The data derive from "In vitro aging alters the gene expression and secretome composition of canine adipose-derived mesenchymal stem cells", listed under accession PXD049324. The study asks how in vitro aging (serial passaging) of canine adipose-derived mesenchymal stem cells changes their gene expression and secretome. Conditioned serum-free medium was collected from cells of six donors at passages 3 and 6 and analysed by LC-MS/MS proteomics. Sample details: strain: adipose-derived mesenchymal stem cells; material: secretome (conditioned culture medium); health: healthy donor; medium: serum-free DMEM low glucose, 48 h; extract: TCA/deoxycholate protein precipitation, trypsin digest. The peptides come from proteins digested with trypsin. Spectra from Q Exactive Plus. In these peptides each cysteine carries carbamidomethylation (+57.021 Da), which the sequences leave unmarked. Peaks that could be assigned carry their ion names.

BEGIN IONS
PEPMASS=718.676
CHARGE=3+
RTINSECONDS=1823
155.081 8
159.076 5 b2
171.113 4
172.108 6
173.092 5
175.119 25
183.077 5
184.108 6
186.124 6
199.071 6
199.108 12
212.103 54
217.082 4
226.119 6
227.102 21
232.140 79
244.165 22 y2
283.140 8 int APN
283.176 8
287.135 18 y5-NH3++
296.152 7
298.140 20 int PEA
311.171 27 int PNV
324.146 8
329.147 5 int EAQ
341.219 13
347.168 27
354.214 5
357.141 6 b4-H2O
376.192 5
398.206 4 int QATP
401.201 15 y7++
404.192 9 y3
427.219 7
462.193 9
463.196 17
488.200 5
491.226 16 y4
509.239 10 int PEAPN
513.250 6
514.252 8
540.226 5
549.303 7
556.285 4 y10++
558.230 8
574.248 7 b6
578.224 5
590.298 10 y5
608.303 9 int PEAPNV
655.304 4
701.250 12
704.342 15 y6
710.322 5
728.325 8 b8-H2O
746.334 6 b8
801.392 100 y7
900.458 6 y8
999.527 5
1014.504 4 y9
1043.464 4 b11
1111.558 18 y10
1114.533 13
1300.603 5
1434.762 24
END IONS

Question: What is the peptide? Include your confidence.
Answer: ASSEAQATPEAPNVPNVSCPK
Match confidence: 99%
Not ruled out: none in contention

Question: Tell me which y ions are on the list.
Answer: y2, y3, y4, y5, y6, y7, y8, y9 and y10.